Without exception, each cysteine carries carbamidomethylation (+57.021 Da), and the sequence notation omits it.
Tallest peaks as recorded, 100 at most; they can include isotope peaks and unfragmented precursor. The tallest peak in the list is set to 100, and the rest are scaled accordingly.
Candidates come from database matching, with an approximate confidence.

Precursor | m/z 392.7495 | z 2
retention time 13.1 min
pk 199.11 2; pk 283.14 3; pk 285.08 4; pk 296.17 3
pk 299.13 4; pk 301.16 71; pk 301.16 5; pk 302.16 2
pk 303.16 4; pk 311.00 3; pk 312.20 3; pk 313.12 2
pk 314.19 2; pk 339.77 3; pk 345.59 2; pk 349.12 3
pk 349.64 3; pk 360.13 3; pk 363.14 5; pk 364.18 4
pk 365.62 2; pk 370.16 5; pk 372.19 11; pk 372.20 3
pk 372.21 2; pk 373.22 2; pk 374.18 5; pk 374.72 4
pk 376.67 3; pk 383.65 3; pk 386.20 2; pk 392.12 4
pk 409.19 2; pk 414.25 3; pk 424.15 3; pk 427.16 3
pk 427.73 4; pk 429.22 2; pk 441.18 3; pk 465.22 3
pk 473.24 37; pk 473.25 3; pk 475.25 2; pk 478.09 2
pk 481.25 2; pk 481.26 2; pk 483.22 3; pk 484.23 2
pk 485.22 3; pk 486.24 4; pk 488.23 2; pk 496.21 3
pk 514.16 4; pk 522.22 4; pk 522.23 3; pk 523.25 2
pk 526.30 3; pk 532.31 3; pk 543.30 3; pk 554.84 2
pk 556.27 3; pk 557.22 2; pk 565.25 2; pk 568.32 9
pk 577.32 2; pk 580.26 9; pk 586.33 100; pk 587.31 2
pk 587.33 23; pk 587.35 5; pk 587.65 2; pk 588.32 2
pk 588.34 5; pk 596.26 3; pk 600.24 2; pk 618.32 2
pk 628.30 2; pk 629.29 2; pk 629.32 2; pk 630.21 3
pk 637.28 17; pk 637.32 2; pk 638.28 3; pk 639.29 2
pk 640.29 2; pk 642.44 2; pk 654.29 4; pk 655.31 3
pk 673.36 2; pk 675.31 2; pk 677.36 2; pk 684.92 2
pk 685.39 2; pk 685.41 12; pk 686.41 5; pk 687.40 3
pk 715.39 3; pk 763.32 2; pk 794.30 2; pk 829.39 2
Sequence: VVITAPGK
Match probability: 99%
Modifications: none
Error: -1.3 ppm
Explained intensity: 46%
Bonds covered: 5 of 7
Observed mass: 783.484 Da
Fragment ions: y3 (301.16); y4 (372.19); y5 (473.24); y6 (586.33); y7 (685.41); b2 (199.11); y3-H2O (283.14); y6-H2O (568.32); y6 isotope (587.31); y7 isotope (686.41)

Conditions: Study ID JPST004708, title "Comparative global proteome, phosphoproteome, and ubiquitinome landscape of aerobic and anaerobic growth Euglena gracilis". Sample source (organism): Euglena gracilis. Sample conditions: strain: NIES-48; material: cells; treatment: anaerobic (sealed, dark, no shaking, 2 days); medium: nitrogen-free modified Cramer-Myers medium pH 3.5; extract: K-epsilon-GG ubiquitin remnant peptide enrichment; method: timsTOF HT, 60 min gradient, DDA. Enzymatic digestion was performed using trypsin. Fragment m/z values are accurate only to about 0.5.